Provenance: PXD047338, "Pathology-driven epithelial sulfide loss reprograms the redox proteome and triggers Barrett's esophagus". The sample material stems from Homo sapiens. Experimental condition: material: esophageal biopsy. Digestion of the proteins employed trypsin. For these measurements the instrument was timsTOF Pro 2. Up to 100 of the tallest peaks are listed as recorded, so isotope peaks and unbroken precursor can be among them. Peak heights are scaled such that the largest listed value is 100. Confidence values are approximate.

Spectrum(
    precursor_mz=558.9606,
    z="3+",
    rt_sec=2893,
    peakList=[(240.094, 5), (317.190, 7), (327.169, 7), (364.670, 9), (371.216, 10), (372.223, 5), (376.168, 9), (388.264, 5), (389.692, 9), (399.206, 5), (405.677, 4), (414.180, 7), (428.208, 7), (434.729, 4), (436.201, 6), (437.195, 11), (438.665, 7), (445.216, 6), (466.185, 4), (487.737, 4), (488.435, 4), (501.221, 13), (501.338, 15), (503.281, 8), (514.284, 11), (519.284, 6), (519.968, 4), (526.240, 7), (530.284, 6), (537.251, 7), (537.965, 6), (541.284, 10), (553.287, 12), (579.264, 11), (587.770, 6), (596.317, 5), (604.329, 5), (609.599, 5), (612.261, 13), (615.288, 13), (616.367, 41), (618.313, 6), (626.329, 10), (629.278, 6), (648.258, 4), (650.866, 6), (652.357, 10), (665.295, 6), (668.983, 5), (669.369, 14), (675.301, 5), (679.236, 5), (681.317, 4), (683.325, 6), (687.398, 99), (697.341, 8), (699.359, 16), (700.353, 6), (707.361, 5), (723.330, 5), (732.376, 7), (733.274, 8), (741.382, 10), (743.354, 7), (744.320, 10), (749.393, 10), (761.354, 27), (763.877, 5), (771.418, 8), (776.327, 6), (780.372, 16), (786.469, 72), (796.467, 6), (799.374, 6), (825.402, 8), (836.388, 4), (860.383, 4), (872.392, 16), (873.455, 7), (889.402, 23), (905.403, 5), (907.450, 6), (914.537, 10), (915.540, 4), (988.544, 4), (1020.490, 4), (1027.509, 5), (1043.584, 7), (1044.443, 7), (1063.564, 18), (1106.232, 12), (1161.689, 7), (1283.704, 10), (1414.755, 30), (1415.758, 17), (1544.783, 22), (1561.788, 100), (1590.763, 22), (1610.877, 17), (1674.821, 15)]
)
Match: LM(ox)DKEQQVADLQLK (prob. 0.99)
Molecular formula: C71H123N19O25S
Monoisotopic mass: 1673.8658 Da
Bond coverage: 7 of 13
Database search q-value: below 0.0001
Source protein: Early endosome antigen 1 (EEA1, Q15075)
Residues: 448-461
Species: Homo sapiens
Measured neutral mass: 1673.860 Da
Residues the ladder does not order: D3-Q6, L11-K14
What each peak is: {"436.201": "b7-H2O 2+", "445.216": "b7 2+", "501.338": "y4", "553.287": "p-NH3 3+", "579.264": "b10-NH3 2+", "587.770": "b10 2+", "615.288": "b5-H2O", "616.367": "y5", "687.398": "y6", "699.359": "y12-NH3 2+", "743.354": "b6-H2O", "744.320": "b6-NH3", "761.354": "b6", "786.469": "y7", "872.392": "b7-NH3", "889.402": "b7", "914.537": "y8", "915.540": "y8 iso1", "1414.755": "y12", "1415.758": "y12 iso1", "1544.783": "y13-NH3", "1561.788": "y13"}